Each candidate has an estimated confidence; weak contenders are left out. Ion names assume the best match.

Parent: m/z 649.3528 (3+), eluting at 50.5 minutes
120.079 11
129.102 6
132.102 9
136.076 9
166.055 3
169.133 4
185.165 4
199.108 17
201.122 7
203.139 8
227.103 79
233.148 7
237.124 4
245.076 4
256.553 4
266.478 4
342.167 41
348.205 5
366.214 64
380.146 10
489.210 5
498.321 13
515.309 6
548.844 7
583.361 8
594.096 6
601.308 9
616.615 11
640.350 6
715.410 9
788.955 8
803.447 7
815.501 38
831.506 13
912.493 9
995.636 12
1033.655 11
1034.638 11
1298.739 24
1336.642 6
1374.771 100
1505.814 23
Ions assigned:
- 1374.771: b12
- 227.103: y2-H2O
- 342.167: y3
- 1505.814: b13
- 498.321: b9(2+)
- 995.636: b9
- 380.146: int(TYD)
- 136.076: imm Y
- 201.122: int(VT)
- 548.844: b10(2+)
Hits:
#1 LRKGINTLVTYDMVPEP (0.90)
Calculated monoisotopic mass: 1945.0343 Da
Precursor mass error: +1.2 ppm
Bonds covered: 5 of 16
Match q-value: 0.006
Source protein: Cytochrome c oxidase subunit 5A, mitochondrial (COX5A, P20674)
Position in protein: 70-86
Measured neutral mass: 1945.037 Da
Residues whose order the peaks leave open: L1-V9, Y11-D12, P15-P17

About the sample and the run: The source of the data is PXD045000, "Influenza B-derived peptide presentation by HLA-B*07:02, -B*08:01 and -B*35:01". Sample: Homo sapiens. The study identifies influenza B virus peptides presented by HLA-B*07:02, -B*08:01 and -B*35:01, using C1R B-lymphoblastoid cells transfected with each allele, infected with influenza B or left uninfected, and profiling HLA class I immunopeptidomes. This deposit holds the uninfected C1R.B*07:02 and C1R.B*35:01 samples, each split into 9 peptide fraction pools. The sample: strain: C1R.B*07:02; material: B-lymphoblastoid cells; genotype: transfected with HLA-B*07:02; treatment: uninfected; extract: HLA class I peptides immunopurified with W6/32 antibody; fraction: pool 5. Enzyme field: none; sample not digested. Acquired on Q Exactive.